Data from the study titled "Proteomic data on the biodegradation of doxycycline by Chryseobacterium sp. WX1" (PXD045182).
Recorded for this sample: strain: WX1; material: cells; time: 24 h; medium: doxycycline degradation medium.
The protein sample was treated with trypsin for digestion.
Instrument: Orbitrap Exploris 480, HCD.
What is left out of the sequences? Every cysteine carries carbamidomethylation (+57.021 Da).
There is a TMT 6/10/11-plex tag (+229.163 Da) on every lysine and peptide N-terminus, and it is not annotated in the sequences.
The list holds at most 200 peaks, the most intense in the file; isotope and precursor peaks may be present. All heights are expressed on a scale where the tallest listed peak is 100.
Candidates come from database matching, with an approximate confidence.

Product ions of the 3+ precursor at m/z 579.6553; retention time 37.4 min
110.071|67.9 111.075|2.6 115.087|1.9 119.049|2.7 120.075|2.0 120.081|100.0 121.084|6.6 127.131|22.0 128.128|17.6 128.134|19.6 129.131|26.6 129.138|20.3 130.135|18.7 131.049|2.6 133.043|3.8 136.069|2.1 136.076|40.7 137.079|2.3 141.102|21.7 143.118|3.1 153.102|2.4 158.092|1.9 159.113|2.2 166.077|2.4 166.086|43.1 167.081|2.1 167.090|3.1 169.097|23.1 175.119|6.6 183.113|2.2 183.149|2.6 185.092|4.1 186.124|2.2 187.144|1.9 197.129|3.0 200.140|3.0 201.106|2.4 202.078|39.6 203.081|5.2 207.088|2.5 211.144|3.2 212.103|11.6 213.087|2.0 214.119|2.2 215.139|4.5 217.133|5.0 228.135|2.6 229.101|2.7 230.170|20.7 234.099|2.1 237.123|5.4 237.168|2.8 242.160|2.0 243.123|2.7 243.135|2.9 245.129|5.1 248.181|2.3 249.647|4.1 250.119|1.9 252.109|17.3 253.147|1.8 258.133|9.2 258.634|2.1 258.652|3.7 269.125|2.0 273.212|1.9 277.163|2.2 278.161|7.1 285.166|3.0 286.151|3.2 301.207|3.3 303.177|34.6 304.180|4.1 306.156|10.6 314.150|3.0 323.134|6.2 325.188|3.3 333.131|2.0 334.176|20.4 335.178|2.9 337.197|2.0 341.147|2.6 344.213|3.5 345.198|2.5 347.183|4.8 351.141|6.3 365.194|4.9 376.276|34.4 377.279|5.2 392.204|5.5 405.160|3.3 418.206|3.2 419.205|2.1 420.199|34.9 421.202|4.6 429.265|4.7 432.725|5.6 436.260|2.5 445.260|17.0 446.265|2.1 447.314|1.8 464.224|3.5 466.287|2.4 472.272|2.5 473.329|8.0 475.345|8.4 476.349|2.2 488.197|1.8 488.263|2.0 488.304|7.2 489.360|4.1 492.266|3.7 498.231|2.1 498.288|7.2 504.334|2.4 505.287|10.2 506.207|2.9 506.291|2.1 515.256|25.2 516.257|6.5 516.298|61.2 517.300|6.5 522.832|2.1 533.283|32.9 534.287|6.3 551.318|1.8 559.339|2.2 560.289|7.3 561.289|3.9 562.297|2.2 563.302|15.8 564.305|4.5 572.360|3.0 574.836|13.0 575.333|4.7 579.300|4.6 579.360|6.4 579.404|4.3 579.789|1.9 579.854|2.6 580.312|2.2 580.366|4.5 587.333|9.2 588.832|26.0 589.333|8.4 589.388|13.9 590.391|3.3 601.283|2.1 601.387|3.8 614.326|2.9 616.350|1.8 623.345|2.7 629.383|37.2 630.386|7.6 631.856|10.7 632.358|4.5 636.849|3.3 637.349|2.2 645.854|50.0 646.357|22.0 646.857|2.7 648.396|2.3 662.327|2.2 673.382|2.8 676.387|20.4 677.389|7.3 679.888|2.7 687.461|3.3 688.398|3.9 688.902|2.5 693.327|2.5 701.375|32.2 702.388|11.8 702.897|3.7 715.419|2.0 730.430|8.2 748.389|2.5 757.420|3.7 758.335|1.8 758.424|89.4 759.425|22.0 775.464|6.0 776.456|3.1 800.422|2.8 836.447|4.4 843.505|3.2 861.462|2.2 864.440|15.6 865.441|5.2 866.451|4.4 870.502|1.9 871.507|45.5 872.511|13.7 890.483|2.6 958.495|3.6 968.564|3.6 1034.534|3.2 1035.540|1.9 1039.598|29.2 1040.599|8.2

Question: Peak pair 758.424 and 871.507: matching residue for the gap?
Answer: With a residue mass of 113.084, leucine or isoleucine (L/I) matches the gap of 113.083.

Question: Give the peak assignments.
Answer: 110.071 imm. H, 111.075 imm. H M+1, 120.081 imm. F, 121.084 imm. F M+1, 127.131 tag reporter, 128.128 tag reporter, 128.134 tag reporter, 129.131 tag reporter, 129.138 tag reporter, 130.135 tag reporter, 141.102 internal-PA-CO, 166.086 y(1), 167.090 y(1) M+1, 169.097 internal-PA, 183.149 internal-IP-CO, 200.140 internal-NI-CO, 211.144 internal-IP, 215.139 internal-IE-CO, 228.135 internal-NI, 230.170 tag ion, 237.123 y(2), 243.135 internal-IE, 252.109 internal-HN, 306.156 internal-PAH, 325.188 internal-NIP, 334.176 y(3), 335.178 y(3) M+1, 344.213 b(1), 365.194 internal-HNI, 420.199 internal-PAHN, 421.202 internal-PAHN M+1, 445.260 b(2), 446.265 b(2) M+1, 488.304 a(3), 498.288 b(3)-H2O, 516.298 b(3), 517.300 b(3) M+1, 533.283 internal-PAHNI, 534.287 internal-PAHNI M+1, 588.832 b(9)++, 589.333 b(9)++ M+1, 601.387 a(4), 629.383 b(4), 630.386 b(4) M+1, 636.849 b(10)-H2O++, 637.349 b(10)-H2O++ M+1, 645.854 b(10)++, 646.357 b(10)++ M+1, 646.857 b(10)++ M+2, 730.430 a(5), 758.424 b(5), 759.425 b(5) M+1, 871.507 b(6), 872.511 b(6) M+1, 968.564 b(7), 1039.598 b(8), 1040.599 b(8) M+1

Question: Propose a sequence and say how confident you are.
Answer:
1. NTAIEIPAHNIPAF (99%)